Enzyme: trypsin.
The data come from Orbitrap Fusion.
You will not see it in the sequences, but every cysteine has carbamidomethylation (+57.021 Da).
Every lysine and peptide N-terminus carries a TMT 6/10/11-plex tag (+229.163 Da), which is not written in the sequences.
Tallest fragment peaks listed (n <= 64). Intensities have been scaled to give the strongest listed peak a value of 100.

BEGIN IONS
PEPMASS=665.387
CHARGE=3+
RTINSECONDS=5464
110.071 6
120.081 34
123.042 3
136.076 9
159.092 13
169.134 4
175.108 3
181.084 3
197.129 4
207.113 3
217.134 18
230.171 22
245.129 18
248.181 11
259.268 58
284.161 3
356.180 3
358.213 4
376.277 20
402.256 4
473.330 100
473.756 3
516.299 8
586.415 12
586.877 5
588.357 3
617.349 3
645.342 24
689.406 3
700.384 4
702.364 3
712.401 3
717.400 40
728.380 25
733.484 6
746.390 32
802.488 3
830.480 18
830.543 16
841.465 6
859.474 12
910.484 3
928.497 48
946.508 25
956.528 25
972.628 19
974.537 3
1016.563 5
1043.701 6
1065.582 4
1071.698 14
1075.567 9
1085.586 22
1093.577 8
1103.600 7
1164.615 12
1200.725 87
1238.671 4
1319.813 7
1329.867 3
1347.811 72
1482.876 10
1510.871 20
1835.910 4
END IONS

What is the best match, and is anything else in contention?
TANETLSFAPFLPK - high, 90%

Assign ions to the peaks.
376.277 is y(1) +K, 473.330 is y(2) +P, 586.415 is y(3) +L, 733.484 is y(4) +F, 830.543 is y(5) +P, 402.256 is b(2) +TA, 516.299 is b(3) +N, 645.342 is b(4) +E, 746.390 is b(5) +T, 859.474 is b(6) +L, 946.508 is b(7) +S, 1093.577 is b(8) +F, 1164.615 is b(9) +A, 728.380 is b(5)-H2O, 841.465 is b(6)-H2O, 928.497 is b(7)-H2O, 1075.567 is b(8)-H2O, 617.349 is a(4), 1065.582 is a(8), 217.134 is int(PF-CO), 245.129 is int(PF), 358.213 is int(PFL), 120.081 is imm F, 230.171 is intact tag

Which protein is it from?
Maltose phosphorylase (mdxK, O06993), residues 687 to 700.